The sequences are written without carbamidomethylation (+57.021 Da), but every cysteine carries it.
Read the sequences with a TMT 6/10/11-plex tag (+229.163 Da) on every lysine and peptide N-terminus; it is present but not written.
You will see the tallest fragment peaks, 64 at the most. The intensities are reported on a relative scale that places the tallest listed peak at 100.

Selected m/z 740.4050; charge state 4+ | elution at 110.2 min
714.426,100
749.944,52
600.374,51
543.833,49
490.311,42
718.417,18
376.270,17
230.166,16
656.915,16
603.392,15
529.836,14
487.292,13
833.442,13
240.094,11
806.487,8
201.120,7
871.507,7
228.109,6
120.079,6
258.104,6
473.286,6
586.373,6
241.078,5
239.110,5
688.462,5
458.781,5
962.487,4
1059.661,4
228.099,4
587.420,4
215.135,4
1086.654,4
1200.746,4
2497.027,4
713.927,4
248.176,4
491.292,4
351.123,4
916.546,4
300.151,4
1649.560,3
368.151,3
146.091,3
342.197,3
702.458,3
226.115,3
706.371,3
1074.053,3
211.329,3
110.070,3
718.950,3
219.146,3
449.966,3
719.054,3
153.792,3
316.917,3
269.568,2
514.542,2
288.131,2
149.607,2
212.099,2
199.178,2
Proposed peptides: {"KTPMGIILDALEQQEDN[+0.9840]INK": 0.99}
Elemental formula: C121[13C]12H223N28[15N]3O41S
Monoisotopic mass: 2957.6352 Da
Matched intensity: 77%
Bond coverage: 16 of 19
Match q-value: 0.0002
Fragment matches: 376.270 y1, 490.311 y2, 603.392 y3, 718.417 y4, 833.442 y5, 962.487 y6, 587.420 b1, 688.462 b2, 916.546 b4, 458.781 b4++, 487.292 b5++, 1086.654 b6, 543.833 b6++, 600.374 b7++, 656.915 b8++, 714.426 b9++, 749.944 b10++, 806.487 b11++, 473.286 y2-NH3, 586.373 y3-NH3, 240.094 internal EQ-H2O, 258.104 internal EQ, 300.151 internal LDA, 342.197 internal ILD, 230.166 cleaved tag

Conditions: Species of origin: Mus musculus. The peptides come from proteins digested with trypsin. Acquisition details: instrument Orbitrap Exploris 240, fragmentation HCD.